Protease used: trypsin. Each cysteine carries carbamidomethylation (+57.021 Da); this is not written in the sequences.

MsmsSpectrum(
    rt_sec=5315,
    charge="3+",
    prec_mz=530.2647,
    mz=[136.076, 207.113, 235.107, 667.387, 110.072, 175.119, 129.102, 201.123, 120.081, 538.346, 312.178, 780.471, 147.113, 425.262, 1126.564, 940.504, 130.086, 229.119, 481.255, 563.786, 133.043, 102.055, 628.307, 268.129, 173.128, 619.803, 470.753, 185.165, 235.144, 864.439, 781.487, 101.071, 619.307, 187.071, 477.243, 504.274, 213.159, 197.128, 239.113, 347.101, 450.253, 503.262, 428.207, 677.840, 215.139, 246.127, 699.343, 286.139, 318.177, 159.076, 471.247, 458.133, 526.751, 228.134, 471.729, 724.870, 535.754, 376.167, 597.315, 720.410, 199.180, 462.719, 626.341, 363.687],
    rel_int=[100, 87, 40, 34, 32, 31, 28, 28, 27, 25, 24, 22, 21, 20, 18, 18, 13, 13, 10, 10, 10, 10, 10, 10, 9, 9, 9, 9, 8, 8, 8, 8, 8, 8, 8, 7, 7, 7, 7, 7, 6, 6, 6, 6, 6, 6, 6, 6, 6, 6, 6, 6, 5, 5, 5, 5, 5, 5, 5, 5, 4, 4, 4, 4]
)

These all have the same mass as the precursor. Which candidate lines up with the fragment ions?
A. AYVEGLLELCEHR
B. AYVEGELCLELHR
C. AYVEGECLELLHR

The peptide is AYVEGECLELLHR (C).

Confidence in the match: very strong, 99%
Identified fragments: y1+ (175.119); y2+ (312.178); y3+ (425.262); y4+ (538.346); y5+ (667.387); y6+ (780.471); y7+ (940.504); y7++ (470.753); y9+ (1126.564); y9++ (563.786); y10++ (628.307); y11++ (677.840); b2+ (235.107); y10-H2O++ (619.307); a2+ (207.113); internal EG-CO (159.076); internal EG (187.071); internal VE-CO (201.123); internal VE (229.119); internal VEG-H2O (268.129); internal VEG (286.139); internal GEC (347.101); immonium E (102.055); immonium H (110.072); immonium C(cam) (133.043); immonium Y (136.076); y10-H2O++ 13C (619.803)